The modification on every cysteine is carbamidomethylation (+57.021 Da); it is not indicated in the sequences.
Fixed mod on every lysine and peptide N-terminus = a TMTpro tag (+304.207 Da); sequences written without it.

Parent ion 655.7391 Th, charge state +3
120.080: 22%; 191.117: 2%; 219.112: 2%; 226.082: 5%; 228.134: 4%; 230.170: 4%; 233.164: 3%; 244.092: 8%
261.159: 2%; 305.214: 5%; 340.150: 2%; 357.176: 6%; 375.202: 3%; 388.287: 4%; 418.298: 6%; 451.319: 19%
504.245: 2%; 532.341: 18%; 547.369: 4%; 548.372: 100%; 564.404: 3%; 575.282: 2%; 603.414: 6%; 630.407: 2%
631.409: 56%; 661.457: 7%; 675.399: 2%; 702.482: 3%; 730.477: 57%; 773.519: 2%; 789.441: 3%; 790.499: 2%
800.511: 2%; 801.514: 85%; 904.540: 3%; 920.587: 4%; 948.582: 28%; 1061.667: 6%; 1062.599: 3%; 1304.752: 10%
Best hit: LNVVAFLNELPK
Confidence: very strong, 99%
Alternatives: n/a
Modifications: only the fixed ones
Intensity explained: 94%
Cleavages seen: 11 of 11
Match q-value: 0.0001
Protein's organism: Mus musculus
Assignments:
120.080: 22% (F immonium); 191.117: 2% (int AF-CO); 219.112: 2% (int AF); 226.082: 5% (int NE-H2O); 228.134: 4% (int LN); 230.170: 4% (n/a); 233.164: 3% (int FL-CO); 244.092: 8% (int NE)
261.159: 2% (int FL); 305.214: 5% (tag ion); 340.150: 2% (n/a); 357.176: 6% (int LNE); 375.202: 3% (int FLN); 388.287: 4% (n/a); 418.298: 6% (b1); 451.319: 19% (y1)
504.245: 2% (int FLNE); 532.341: 18% (b2); 547.369: 4% (n/a); 548.372: 100% (y2); 564.404: 3% (n/a); 575.282: 2% (n/a); 603.414: 6% (a3); 630.407: 2% (n/a)
631.409: 56% (b3); 661.457: 7% (y3); 675.399: 2% (n/a); 702.482: 3% (a4); 730.477: 57% (b4); 773.519: 2% (a5); 789.441: 3% (n/a); 790.499: 2% (y4)
800.511: 2% (n/a); 801.514: 85% (b5); 904.540: 3% (y5); 920.587: 4% (a6); 948.582: 28% (b6); 1061.667: 6% (b7); 1062.599: 3% (n/a); 1304.752: 10% (b9)

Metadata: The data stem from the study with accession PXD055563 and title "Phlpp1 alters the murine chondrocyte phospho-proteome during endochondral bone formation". The sample is from Mus musculus. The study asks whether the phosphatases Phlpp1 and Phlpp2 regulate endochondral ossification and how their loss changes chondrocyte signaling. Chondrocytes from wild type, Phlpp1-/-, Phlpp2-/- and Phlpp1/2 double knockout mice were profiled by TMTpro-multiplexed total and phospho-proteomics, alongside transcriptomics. The sample: material: chondrocytes; extract: total protein (unenriched); fraction: 12. The digesting enzyme was trypsin. For these measurements the instrument was Orbitrap Fusion Lumos.